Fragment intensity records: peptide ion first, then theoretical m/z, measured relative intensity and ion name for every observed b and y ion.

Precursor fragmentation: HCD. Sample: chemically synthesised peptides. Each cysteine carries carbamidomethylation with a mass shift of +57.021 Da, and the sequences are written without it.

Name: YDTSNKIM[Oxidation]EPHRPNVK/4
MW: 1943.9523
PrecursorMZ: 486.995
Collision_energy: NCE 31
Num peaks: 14
147.113 999 y1
279.098 146 b2
424.248 335 y7++
455.587 55 y11+++
493.601 79 y12+++
522.612 114 y13+++
556.295 272 y14+++
562.287 99 y9++
594.637 267 y15+++
618.830 262 y10++
682.877 133 y11++
739.898 94 y12++
783.414 143 y13++
847.490 103 y7

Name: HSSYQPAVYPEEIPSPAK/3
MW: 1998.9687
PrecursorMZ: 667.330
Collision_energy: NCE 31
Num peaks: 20
147.113 42 y1
225.098 89 b2
302.130 281 b5++
315.203 296 y3
350.656 438 b6++
386.175 288 b7++
435.709 57 b8++
475.194 106 b4
484.258 598 y9++
499.287 784 y5
565.790 115 y10++
603.252 957 b5
612.372 124 y6
741.414 170 y7
771.342 536 b7
870.410 601 b8
967.509 999 y9
1033.474 189 b9
1130.573 248 y10
1229.641 86 y11

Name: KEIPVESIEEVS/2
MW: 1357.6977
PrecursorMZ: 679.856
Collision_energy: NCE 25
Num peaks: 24
106.050 64 y1
205.118 315 y2
258.145 30 b2
334.161 51 y3
371.229 812 b3
392.216 28 b7++
448.758 49 b8++
463.203 37 y4
468.282 18 b4
513.279 286 b9++
567.350 155 b5
576.288 21 y5
577.801 675 b10++
627.335 262 b11++
663.320 21 y6
696.393 213 b6
783.425 133 b7
792.362 22 y7
896.509 247 b8
988.483 155 y9
1025.551 295 b9
1101.567 7 y10
1154.594 999 b10
1253.662 33 b11

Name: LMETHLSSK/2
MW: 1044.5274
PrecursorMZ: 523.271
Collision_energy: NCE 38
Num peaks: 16
147.113 414 y1
234.145 271 y2
245.132 306 b2
286.164 61 y5++
321.177 543 y3
336.687 122 y6++
374.174 43 b3
401.209 43 y7++
434.261 590 y4
466.729 153 y8++
571.320 593 y5
612.281 386 b5
672.367 671 y6
725.365 59 b6
801.410 999 y7
932.451 610 y8

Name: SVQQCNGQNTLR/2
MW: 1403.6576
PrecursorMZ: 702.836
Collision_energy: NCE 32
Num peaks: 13
175.119 275 y1
187.108 304 b2
288.203 150 y2
315.166 273 b3
389.251 136 y3
443.225 30 b4
503.294 334 y4
631.352 55 y5
688.374 575 y6
802.417 597 y7
962.447 999 y8
1090.506 865 y9
1218.564 300 y10

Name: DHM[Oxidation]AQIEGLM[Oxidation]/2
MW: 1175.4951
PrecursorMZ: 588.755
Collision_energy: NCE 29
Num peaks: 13
166.053 999 y1
253.093 324 b2
279.137 105 y2
336.159 106 y3
449.690 34 b8++
465.201 58 y4
471.166 37 b4
578.285 28 y5
599.224 158 b5
712.308 115 b6
841.351 114 b7
898.372 174 b8
1011.456 113 b9

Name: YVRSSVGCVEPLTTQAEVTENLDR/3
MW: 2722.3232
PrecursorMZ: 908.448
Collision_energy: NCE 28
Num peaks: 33
175.119 103 y1
290.146 39 y2
403.230 43 y3
455.216 86 b8++
504.750 65 b9++
517.273 125 y4
569.271 131 b10++
617.798 150 b11++
646.315 192 y5
674.340 89 b12++
688.836 44 y12++
692.373 110 b6
724.864 94 b13++
747.363 505 y6
749.394 50 b7
793.905 375 y14++
839.417 58 b15++
846.432 355 y7
874.935 120 b16++
907.960 966 y16++
909.425 397 b8
939.457 56 b17++
975.474 556 y8
1008.493 195 b9
1046.511 671 y9
1109.536 68 y20++
1137.536 999 b10
1174.570 229 y10
1275.618 280 y11
1347.673 175 b12
1376.665 236 y12
1448.720 114 b13
1586.802 221 y14

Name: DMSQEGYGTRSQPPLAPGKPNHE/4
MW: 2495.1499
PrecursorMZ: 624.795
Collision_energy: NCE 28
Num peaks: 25
148.060 525 y1
247.075 559 b2
285.119 93 y2
334.107 103 b3
389.696 893 y7++
425.214 189 y8++
496.215 250 y4
530.283 127 y10++
562.629 220 y16+++
578.809 906 y11++
591.208 92 b5
616.983 82 y17+++
635.990 484 y18+++
670.780 68 b12++
679.005 592 y19+++
681.331 66 y6
721.691 218 y20+++
750.701 572 y21+++
778.384 999 y7
843.440 220 y16++
849.421 256 y8
953.482 229 y18++
1018.003 245 y19++
1059.558 125 y10
1156.611 67 y11

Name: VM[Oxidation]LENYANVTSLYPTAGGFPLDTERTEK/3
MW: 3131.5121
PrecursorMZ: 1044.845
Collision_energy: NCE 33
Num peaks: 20
147.113 111 y1
247.111 577 b2
360.195 178 b3
489.238 130 b4
544.783 201 y9++
675.338 99 y12++
761.381 128 y14++
763.394 337 y6
766.344 105 b6
809.907 482 y15++
891.439 190 y16++
991.497 131 y18++
991.505 131 y8
1088.558 509 y9
1322.648 136 y24++
1349.670 360 y12
1420.707 157 y13
1521.754 168 y14
1618.807 999 y15
1781.870 217 y16

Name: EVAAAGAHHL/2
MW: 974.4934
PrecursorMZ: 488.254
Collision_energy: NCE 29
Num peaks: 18
132.102 48 y1
229.118 381 b2
267.643 35 y5++
269.161 188 y2
300.155 179 b3
303.161 122 y6++
338.680 202 y7++
371.193 104 b4
374.198 287 y8++
406.220 162 y3
423.733 61 y9++
442.230 24 b5
477.257 69 y4
499.251 29 b6
534.278 657 y5
605.315 863 y6
676.353 549 y7
747.390 999 y8

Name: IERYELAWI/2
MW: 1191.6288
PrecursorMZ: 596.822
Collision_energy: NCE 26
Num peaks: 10
132.102 142 y1
318.181 223 y2
438.235 27 b7++
531.274 130 b8++
691.341 61 b5
804.425 160 b6
875.462 999 b7
950.509 19 y7
1061.542 286 b8
1079.552 29 y8

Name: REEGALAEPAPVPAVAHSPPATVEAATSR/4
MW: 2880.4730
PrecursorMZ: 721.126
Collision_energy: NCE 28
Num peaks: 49
175.119 15 y1
262.151 8 y2
317.661 10 y6++
328.672 36 b6++
363.199 23 y3
364.190 137 b7++
415.194 9 b3
428.712 136 b8++
434.236 42 y4
477.238 98 b9++
505.273 93 y5
512.757 37 b10++
543.252 137 b5
550.291 146 y11++
554.625 114 y17+++
561.283 50 b11++
593.807 17 y12++
610.817 10 b12++
619.999 165 y19+++
634.315 92 y6
643.678 16 y20+++
656.336 381 b6
662.336 33 y13++
676.029 301 y21+++
697.855 19 y14++
719.043 11 y22+++
727.373 475 b7
733.384 30 y7
747.389 23 y15++
782.908 19 y16++
831.434 905 y17++
834.432 22 y8
856.416 999 b8
880.968 39 y18++
891.960 16 b18++
905.469 13 y9
929.495 957 y19++
940.487 26 b19++
965.013 91 y20++
1002.521 31 y10
1013.539 539 y21++
1024.506 294 b10
1078.061 26 y22++
1099.574 185 y11
1186.606 79 y12
1220.627 26 b12
1323.665 48 y13
1394.702 27 y14
1661.861 20 y17